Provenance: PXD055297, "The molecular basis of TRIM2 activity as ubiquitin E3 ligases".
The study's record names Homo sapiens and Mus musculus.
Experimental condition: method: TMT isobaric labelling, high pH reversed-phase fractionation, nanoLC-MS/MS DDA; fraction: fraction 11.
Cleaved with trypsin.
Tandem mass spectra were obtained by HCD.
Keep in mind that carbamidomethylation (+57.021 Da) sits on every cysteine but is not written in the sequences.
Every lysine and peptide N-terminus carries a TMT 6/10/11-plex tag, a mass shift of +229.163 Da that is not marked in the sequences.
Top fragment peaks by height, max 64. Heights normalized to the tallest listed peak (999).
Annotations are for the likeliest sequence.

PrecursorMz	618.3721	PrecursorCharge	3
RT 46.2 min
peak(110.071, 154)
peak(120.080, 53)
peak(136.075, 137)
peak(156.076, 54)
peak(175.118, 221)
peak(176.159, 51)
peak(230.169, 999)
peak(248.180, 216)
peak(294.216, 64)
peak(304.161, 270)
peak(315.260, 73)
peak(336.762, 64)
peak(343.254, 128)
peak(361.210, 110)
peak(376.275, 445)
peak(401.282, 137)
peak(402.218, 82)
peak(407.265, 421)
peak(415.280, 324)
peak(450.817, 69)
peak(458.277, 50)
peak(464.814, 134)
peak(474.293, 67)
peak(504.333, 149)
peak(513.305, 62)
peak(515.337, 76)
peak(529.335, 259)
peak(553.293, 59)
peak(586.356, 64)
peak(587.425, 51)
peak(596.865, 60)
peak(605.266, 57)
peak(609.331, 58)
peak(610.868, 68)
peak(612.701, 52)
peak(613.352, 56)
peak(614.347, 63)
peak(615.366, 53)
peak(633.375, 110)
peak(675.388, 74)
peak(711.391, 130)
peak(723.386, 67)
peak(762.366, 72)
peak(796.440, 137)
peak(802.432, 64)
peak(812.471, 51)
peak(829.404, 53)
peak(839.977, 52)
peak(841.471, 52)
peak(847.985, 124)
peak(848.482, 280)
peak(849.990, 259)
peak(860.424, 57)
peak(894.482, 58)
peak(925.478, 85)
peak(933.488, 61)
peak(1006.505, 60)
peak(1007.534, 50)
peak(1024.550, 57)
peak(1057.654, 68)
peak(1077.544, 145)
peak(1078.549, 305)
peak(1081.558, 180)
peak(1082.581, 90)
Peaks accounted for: 376.275 y1 +K; 504.333 y2 +Q; 633.375 y3 +E; 796.440 y4 +Y; 925.478 y5 +E; 1024.550 y6 +V; 587.425 b1 +K; 294.216 b1++; 415.280 b3++ +LE; 464.814 b4++ +V; 1057.654 b5 +E; 529.335 b5++; 610.868 b6++ +Y; 675.388 b7++ +E; 615.366 y3-H2O; 136.075 imm Y; 230.169 whole tag
Peptide matches:
#1 KLEVEYEQK	very strong, 99%
Precursor error: +1.6 ppm | Share of listed intensity explained: 39% | Order not fixed by the main ion series: L2-E3